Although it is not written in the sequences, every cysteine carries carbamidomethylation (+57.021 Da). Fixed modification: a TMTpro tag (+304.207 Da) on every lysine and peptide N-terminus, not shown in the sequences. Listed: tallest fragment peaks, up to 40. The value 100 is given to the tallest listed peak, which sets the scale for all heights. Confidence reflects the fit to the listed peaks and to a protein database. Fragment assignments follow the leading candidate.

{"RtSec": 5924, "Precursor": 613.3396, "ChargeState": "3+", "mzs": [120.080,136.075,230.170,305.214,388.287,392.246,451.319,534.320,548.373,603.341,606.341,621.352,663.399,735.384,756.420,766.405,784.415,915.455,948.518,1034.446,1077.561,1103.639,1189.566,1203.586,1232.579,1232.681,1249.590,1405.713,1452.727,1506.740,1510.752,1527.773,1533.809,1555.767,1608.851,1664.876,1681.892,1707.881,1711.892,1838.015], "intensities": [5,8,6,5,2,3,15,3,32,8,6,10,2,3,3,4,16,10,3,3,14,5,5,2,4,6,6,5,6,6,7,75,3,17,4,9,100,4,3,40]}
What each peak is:
451.319	y1
548.373	y2
663.399	y3
392.246	b1
534.320	b3
621.352	b4
784.415	b5
915.455	b6
603.341	b4-H2O
766.405	b5-H2O
756.420	a5
120.080	imm. F
136.075	imm. Y
305.214	tag ion
Putative IDs: {"SAASYMLFDPK": 0.99}
Formula: C72[13C]14H134N14[15N]4O23S
Monoisotopic mass: 1836.9941 Da
Precursor error: +1.6 ppm
Bonds covered: 8 of 10
Source protein: Endoplasmic reticulum protein SC65 (P3h4, Q8K2B0)
Residues: 321-331
Organism: Mus musculus
Neutral mass: 1836.997 Da
Order taken from the database: L7-F8

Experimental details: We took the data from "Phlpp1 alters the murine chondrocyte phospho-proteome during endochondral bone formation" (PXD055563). In terms of species, the sample is from Mus musculus. Recorded for this sample: material: chondrocytes; extract: total protein (unenriched); fraction: 01. The peptides result from digestion with trypsin. Spectrometer: Orbitrap Fusion Lumos.